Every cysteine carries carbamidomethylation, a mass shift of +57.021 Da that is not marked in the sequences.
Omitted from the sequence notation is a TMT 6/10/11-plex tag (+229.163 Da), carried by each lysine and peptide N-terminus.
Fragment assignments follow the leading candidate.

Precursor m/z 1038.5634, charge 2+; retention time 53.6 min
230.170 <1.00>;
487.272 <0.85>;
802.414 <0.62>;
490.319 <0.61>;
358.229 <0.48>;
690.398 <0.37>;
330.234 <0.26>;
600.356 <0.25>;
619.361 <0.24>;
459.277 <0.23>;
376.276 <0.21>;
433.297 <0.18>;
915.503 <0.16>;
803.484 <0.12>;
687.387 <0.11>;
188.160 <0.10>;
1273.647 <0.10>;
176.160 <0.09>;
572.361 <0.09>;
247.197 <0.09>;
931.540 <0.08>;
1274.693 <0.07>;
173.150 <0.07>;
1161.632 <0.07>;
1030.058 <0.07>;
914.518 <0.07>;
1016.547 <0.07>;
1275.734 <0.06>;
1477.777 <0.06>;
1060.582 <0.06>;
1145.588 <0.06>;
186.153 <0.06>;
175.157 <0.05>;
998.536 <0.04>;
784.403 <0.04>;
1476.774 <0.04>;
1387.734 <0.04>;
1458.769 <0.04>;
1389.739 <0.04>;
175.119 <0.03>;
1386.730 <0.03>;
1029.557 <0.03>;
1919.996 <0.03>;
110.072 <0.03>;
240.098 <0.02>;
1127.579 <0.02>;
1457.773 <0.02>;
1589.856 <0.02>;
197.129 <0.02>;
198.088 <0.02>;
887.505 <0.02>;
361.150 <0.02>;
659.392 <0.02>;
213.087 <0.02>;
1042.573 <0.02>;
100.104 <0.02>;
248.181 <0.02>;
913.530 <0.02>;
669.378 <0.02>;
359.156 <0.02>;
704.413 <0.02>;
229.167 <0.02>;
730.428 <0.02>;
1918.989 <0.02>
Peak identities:
376.276 → y1
433.297 → y2
490.319 → y3
619.361 → y4
690.398 → y5
803.484 → y6
931.540 → y7
1060.582 → y8
1161.632 → y9
1389.739 → y11
1476.774 → y12
1589.856 → y13
358.229 → b1
487.272 → b2
600.356 → b3
687.387 → b4
802.414 → b5
915.503 → b6
1016.547 → b7
1145.588 → b8
1273.647 → b9
1386.730 → b10
1457.773 → b11
913.530 → y7-18
914.518 → y7-17
1042.573 → y8-18
1458.769 → y12-18
669.378 → b4-18
784.403 → b5-18
998.536 → b7-18
1127.579 → b8-18
330.234 → a1
459.277 → a2
572.361 → a3
659.392 → a4
887.505 → a6
1029.557 → precursor-18^2
1030.058 → precursor-17^2
359.156 → internal TEQ
230.170 → intact tag
1387.734 → b10 isotope
1477.777 → y12 isotope
Best hit: QEISDLTEQIAEGGK
Assignment confidence: firm
PTMs: only the fixed ones
Elemental formula: C83[13C]8H152N20[15N]2O32
Calculated monoisotopic mass: 2075.1152 Da
Error: -1.4 ppm
Explained intensity: 88%
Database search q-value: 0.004
Stretches of unproven order: none

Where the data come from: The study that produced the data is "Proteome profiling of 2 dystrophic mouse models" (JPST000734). The sample was sourced from Mus musculus. Sample conditions: strain: C57BL/6 background; material: tibialis anterior muscle; health: mixed: healthy and Duchenne muscular dystrophy models; time: 16 weeks of age; multiplexed genotypes: wild type, mdx, mdx52 (3 mice each); fraction: IEF fraction 15. The peptides result from digestion with trypsin. Run on Q Exactive, fragmented with HCD.